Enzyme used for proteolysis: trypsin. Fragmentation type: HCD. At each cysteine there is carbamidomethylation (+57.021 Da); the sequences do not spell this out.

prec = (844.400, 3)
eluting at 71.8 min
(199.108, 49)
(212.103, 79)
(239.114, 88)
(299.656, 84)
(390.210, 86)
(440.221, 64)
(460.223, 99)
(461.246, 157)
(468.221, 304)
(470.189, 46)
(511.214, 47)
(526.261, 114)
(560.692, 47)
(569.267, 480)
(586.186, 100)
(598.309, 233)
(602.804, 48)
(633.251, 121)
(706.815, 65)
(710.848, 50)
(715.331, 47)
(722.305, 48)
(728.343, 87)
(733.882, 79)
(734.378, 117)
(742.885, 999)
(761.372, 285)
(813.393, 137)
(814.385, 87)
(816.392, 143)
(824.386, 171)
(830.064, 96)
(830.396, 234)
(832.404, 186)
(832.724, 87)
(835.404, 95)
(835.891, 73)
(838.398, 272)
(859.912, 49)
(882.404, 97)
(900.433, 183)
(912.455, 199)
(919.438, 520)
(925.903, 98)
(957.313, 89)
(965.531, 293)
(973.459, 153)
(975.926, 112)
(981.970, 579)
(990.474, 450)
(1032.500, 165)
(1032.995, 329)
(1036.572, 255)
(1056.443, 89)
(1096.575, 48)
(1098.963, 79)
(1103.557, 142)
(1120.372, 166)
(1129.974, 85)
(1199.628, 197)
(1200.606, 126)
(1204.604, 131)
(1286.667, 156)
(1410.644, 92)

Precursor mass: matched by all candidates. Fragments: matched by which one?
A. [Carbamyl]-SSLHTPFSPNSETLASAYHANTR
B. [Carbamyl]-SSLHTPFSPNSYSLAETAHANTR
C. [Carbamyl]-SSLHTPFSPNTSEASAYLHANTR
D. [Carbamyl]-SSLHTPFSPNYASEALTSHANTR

The peptide is [Carbamyl]-SSLHTPFSPNSETLASAYHANTR (A). b and y ions matched in the spectrum: 21 for A, 13 for B, 14 for C and 13 for D.

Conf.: high, 99%
Fragment matches:
390.210 y3+
461.246 y4+
598.309 y5+
299.656 y5++
761.372 y6+
832.404 y7+
919.438 y8+
460.223 y8++
990.474 y9+
1103.557 y10+
1204.604 y11+
602.804 y11++
710.848 y13++
816.392 y15++
859.912 y16++
981.970 y18++
1032.500 y19++
468.221 b4+
569.267 b5+
813.393 b7+
900.433 b8+
814.385 y7-H2O+
973.459 y9-NH3+
882.404 b8-H2O+
1410.644 b13-H2O+
838.398 parent-H2O+++
199.108 int(TP)
212.103 int(PN)
239.114 int(HT)
1032.995 y19++ 13C